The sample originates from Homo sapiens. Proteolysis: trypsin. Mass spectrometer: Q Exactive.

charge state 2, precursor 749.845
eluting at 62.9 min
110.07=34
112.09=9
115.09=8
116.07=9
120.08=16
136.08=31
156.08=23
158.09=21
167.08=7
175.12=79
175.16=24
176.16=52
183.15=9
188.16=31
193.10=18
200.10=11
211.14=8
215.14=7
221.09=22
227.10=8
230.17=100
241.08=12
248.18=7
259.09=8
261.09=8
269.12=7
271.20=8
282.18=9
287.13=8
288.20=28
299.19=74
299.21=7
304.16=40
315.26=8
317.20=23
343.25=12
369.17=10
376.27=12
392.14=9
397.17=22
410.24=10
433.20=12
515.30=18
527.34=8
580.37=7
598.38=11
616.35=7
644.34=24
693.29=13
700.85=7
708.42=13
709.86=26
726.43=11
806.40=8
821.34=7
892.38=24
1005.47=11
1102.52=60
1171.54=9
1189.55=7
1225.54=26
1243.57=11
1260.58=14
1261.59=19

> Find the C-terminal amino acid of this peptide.
That is arginine (R).

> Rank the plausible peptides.
[TMT6plex]-S[Phospho]PLAQMEEER
Estimated confidence: 99%
Next best: none

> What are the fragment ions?
112.09 Imm-R-NH3; 158.09 y1-NH3; 175.12 y1; 230.17 tag ion; 282.18 internal PLA; 287.13 y2-NH3; 304.16 y2; 369.17 a1; 397.17 b1; 410.24 internal PLAQ; 433.20 y3; 580.37 b4-H3PO4; 693.29 y5; 700.85 p-H3PO4 2+; 708.42 b5-H3PO4; 806.40 b5; 821.34 y6; 892.38 y7; 1005.47 y8; 1102.52 y9